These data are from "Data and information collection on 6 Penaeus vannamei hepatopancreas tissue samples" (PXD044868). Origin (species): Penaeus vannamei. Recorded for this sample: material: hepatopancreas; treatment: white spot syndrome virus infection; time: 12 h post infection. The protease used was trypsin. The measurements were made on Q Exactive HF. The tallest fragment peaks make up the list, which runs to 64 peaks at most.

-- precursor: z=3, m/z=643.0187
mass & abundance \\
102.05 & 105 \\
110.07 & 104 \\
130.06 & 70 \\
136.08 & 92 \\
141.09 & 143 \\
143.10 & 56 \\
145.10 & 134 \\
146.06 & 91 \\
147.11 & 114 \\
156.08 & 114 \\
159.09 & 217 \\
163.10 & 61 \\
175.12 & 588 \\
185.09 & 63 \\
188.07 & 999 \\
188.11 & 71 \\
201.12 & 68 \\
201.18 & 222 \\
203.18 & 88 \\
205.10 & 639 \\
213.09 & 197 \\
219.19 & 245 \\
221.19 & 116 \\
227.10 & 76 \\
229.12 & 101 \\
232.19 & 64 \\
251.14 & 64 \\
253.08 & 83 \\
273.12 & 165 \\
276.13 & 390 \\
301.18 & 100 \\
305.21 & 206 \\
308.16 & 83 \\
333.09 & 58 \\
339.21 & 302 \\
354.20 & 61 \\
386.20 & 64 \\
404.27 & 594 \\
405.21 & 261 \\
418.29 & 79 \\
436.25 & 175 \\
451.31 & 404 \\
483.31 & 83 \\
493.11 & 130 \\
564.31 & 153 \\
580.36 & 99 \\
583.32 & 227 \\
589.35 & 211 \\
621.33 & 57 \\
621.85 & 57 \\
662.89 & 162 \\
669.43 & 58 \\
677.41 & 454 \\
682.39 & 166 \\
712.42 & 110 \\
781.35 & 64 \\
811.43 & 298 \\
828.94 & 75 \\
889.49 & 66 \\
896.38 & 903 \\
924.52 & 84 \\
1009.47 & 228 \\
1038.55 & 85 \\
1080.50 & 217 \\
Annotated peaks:
ion	m/z
y1	451.31
y2	580.36
y3	677.41
y3 2+	339.21
y5	889.49
b1	436.25
b2	583.32
b3	682.39
b4	811.43
b5	924.52
b6	1038.55
immonium E	102.05
Best hit: [+304.2054]-MFVELNPDPEK[+304.2054] (confident, 99%)
Modifications: an iTRAQ 8-plex tag on the N-terminus and an iTRAQ 8-plex tag on K11; Elemental formula: C73[13C]14H139N19[15N]2O25S; Precursor mass error: -2.0 ppm; Share of listed intensity explained: 21%; Protein match: Guanine nucleotide-binding protein subunit alpha (C7M84_011529, Q6ITD0); Position in protein: 306-316; Organism: Penaeus vannamei; Precursor neutral mass: 1926.034 Da